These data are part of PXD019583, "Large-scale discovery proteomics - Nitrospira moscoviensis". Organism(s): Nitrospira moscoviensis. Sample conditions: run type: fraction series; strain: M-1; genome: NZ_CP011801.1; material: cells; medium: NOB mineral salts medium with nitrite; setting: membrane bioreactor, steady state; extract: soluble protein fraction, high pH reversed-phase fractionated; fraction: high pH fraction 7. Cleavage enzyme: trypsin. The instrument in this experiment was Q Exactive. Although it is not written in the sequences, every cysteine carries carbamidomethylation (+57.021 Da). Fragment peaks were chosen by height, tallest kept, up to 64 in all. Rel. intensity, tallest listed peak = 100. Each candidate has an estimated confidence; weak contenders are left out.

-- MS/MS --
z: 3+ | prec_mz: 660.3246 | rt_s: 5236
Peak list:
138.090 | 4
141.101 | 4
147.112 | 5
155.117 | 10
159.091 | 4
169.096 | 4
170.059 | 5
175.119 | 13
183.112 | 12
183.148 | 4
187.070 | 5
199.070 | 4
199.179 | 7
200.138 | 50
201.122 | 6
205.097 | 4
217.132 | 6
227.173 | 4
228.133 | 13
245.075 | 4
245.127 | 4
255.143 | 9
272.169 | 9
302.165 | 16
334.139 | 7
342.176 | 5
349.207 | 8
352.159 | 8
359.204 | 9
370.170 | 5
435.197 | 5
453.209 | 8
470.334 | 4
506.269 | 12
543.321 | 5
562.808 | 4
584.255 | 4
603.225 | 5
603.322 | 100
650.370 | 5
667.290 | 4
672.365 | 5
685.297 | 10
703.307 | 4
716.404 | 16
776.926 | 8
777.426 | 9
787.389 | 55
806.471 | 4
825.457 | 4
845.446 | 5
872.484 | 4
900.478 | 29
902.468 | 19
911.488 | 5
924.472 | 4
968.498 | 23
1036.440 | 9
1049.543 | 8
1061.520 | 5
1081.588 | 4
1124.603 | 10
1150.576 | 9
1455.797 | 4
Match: NLPGGGTTMTFGEIPFSPR (prob. 99%)
Modified residues: none
Chemical formula: C88H135N23O27S
Mass error: -5.0 ppm
Intensity explained: 48%
Bond coverage: 11 of 18
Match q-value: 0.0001
From protein: Negative regulator of genetic competence ClpC/MecB (clpC, A0A0K2GD33)
Protein positions: 66-84
Taxon: Nitrospira moscoviensis
Measured neutral mass: 1977.952 Da
Fragment annotation:
mz,ion
175.119,y1
187.070,internal GE
200.138,a2
205.097,internal FG
228.133,b2
245.127,y4-NH3++
255.143,y2-NH3
272.169,y2
302.165,y5++
334.139,internal TTM
342.176,y3-NH3
359.204,y3
370.170,internal PGGGT
506.269,y4
603.322,y5
716.404,y6
845.446,y7
902.468,y8
1049.543,y9
1150.576,y10
Probable co-eluting peptide: RISSVEDLIGGGFSTLTTK/3 at m/z 661.02, with y1 147.112, y3 349.207, b5 543.321, y6 650.370, b6 672.365, b7 787.389, b8 900.478, y10 968.498, y11 1081.588